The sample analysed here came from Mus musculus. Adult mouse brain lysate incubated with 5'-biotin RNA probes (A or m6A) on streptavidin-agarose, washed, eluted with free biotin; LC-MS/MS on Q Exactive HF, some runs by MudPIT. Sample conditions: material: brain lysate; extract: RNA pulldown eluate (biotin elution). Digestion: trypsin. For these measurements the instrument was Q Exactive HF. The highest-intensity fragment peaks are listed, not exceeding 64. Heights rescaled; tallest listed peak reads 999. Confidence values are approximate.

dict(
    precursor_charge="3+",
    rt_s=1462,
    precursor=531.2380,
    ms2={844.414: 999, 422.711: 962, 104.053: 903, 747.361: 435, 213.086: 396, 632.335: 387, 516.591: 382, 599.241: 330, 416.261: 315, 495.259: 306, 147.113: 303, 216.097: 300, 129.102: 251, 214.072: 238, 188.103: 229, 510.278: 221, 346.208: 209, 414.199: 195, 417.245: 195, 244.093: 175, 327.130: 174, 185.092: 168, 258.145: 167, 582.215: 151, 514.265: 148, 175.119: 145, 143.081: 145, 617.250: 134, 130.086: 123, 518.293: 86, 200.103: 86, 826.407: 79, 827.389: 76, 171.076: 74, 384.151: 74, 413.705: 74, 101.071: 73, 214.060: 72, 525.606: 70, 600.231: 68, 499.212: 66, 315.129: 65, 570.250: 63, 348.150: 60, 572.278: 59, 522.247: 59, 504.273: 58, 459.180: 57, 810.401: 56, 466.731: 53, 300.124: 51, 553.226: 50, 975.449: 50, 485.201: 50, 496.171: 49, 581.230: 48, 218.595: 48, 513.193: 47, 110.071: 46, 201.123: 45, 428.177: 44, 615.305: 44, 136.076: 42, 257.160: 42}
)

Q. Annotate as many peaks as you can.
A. y1 +K (147.113), y3 +AQ (346.208), y4 +A (417.245), y5 +T (518.293), y6 +N (632.335), y7 +D (747.361), y8 +P (844.414), y8^2+ (422.711), y9 +M (975.449), b2 +NT (216.097), b4 +DQ (459.180), b6 +AS (617.250), y1-18 (129.102), y1-17 (130.086), y2-18 (257.160), y2-17 (258.145), y6-17 (615.305), y8-18 (826.407), y8-17 (827.389), y8-18^2+ (413.705), y8-17^2+ (414.199), b5-17 (513.193), b6-18 (599.241), b6-17 (600.231), a2 (188.103), int AA (143.081), int PD-28 (185.092), int QA (200.103), int PD (213.086), int DQ (244.093), int DQA (315.129), int PDN (327.130), int PDNT (428.177), int PDNTA (499.212), int PDNTAA (570.250), imm. Q (101.071), imm. M (104.053)

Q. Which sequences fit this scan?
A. NTDQASMPDNTAAQK - 99%

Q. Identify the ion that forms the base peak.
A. The ion at m/z 844.414 is y8, corresponding to the last 8 residues (PDNTAAQK), charge 1+.